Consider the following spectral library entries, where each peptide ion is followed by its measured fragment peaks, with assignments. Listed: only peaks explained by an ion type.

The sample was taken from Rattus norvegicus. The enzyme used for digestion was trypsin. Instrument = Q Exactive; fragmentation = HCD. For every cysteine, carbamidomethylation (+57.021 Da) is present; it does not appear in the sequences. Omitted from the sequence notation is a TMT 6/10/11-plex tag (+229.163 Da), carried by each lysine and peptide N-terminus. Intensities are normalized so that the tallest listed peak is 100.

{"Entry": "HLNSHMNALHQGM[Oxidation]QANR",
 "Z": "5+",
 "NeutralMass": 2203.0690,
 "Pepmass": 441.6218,
 "mzs": [101.071, 104.053, 110.072, 112.087, 158.092, 175.119, 184.118, 186.087, 230.170, 251.150, 272.135, 289.162, 297.682, 339.235, 355.182, 360.199, 367.229, 378.860, 400.721, 409.727, 471.231, 475.247, 480.313, 488.258, 504.928, 523.935, 532.269, 567.787, 572.944, 594.356, 624.328, 628.316, 663.375, 681.388, 692.310, 756.370],
 "intensities": [10.3, 9.8, 100.0, 2.0, 8.0, 15.5, 9.4, 3.8, 12.5, 1.7, 8.0, 13.8, 5.2, 5.3, 9.9, 15.7, 16.9, 4.2, 4.7, 12.9, 18.1, 6.1, 6.2, 7.6, 1.9, 6.8, 22.6, 36.9, 1.9, 9.4, 4.5, 10.7, 2.2, 13.3, 2.4, 4.1],
 "annotation": ["immonium Q", "immonium M", "immonium H", "immonium R-NH3", "y1-NH3", "y1", "b1²⁺", "int(NA)", "intact tag", "int(LH)", "y2-NH3", "y2", "b3²⁺", "a1", "b7³⁺", "y3", "b1", "b8³⁺", "b5-H2O²⁺", "b5²⁺", "y4-NH3", "b6²⁺", "b2", "y4", "b11³⁺", "b12³⁺", "b7²⁺", "b8²⁺", "b13³⁺", "b3", "b9²⁺", "y6-CH4SO", "b4-H2O", "b4", "y6", "y7-CH4SO"]}
Posterior probability: 99%

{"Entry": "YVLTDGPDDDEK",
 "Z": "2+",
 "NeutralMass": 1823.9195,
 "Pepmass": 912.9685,
 "mzs": [230.170, 365.239, 376.275, 385.134, 393.233, 464.306, 487.305, 492.301, 505.318, 577.388, 605.384, 620.346, 706.431, 735.372, 821.460, 878.476, 904.456, 947.451, 948.448, 1004.472, 1119.499, 1320.607, 1333.620],
 "intensities": [100.0, 20.9, 24.9, 1.7, 57.4, 10.7, 2.1, 43.0, 37.6, 2.9, 22.3, 18.5, 2.4, 11.6, 41.4, 6.5, 8.6, 2.7, 2.9, 31.0, 3.5, 2.4, 2.1],
 "annotation": ["intact tag", "a1", "y1", "int(DGPD)", "b1", "a2", "y2-H2O", "b2", "y2", "a3", "b3", "y3", "b4", "y4", "b5", "b6", "p-NH3²⁺", "y6", "y6 13C", "y7", "y8", "b10", "y10"]}
Posterior probability: 99%

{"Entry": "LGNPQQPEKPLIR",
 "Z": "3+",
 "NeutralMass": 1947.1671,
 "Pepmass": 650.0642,
 "mzs": [101.071, 102.056, 175.119, 230.170, 315.260, 343.255, 354.178, 400.279, 428.303, 486.323, 498.341, 514.319, 541.351, 584.363, 596.867, 644.390, 660.402, 711.437, 717.935, 725.925, 739.430, 803.470, 855.598, 867.489, 1064.670, 1081.693],
 "intensities": [17.7, 10.8, 49.5, 96.5, 14.5, 14.8, 12.6, 31.9, 5.6, 14.0, 15.7, 100.0, 15.3, 6.2, 5.7, 28.2, 13.8, 5.8, 38.4, 11.8, 27.6, 10.5, 10.6, 17.8, 6.1, 73.2],
 "annotation": ["immonium Q", "immonium E", "y1", "intact tag", "a1", "b1", "int(PQQ)", "b2", "y5²⁺", "a3", "y4", "b3", "y7²⁺", "int(PEK)", "y8-NH3²⁺", "p-NH3³⁺", "y9-H2O²⁺", "a5", "y10²⁺", "b9²⁺", "b5", "y12²⁺", "y5", "b6", "y7-NH3", "y7"]}
Posterior probability: 99%

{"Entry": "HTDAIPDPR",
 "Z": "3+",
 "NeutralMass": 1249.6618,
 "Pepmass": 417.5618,
 "mzs": [112.087, 158.092, 175.119, 184.118, 185.092, 213.087, 217.082, 225.637, 230.170, 234.642, 242.629, 254.161, 255.145, 272.171, 283.150, 292.155, 318.668, 327.674, 339.233, 367.229, 468.277, 484.251, 565.292, 583.303, 626.345, 636.331, 654.340, 739.428, 767.421],
 "intensities": [2.0, 3.1, 25.3, 4.2, 1.6, 9.1, 1.4, 3.7, 5.7, 2.5, 3.7, 3.3, 7.0, 100.0, 9.2, 46.3, 1.9, 9.6, 2.5, 10.0, 1.7, 2.0, 2.3, 37.1, 3.8, 1.2, 24.4, 2.1, 1.4],
 "annotation": ["immonium R-NH3", "y1-NH3", "y1", "b1²⁺", "int(PD-CO)", "int(PD)", "int(TD)", "b2-H2O²⁺", "intact tag", "b2²⁺", "y4²⁺", "y2-H2O", "y2-NH3", "y2", "b3-H2O²⁺", "b3²⁺", "b4-H2O²⁺", "b4²⁺", "a1", "b1", "b2", "y4", "b3-H2O", "b3", "a4", "b4-H2O", "b4", "a5", "b5"]}
Posterior probability: 99%